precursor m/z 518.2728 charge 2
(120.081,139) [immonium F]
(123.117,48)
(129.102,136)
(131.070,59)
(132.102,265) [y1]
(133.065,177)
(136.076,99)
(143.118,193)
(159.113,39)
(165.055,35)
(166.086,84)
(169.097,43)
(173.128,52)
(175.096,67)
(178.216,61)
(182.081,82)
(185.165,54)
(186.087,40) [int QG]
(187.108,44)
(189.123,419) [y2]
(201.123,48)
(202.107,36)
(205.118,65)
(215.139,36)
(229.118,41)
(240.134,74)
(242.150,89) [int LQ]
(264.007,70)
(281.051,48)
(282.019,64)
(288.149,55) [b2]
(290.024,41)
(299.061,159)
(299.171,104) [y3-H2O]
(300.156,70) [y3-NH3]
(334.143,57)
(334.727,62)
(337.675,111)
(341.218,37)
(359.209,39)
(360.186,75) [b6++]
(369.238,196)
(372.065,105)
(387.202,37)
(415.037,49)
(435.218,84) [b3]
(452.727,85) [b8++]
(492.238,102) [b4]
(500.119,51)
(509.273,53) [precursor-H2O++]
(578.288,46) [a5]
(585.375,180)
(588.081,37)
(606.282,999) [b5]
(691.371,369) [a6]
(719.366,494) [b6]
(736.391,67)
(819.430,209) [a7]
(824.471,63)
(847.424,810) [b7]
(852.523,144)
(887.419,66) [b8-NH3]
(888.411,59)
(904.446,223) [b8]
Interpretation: RMFGNLQGL (0.99)
Elemental formula: C45H74N14O12S; Error: -2.0 ppm; Cleavages seen: 7 of 8; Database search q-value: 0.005

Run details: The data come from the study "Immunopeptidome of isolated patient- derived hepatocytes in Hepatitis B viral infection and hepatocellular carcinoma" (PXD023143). The sample derives from Homo sapiens. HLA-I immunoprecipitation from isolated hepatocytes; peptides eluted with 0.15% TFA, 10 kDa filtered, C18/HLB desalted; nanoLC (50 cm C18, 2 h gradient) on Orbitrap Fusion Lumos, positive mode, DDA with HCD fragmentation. Protease digestion: not performed. Precursors were fragmented using HCD; instrument: Orbitrap Fusion Lumos.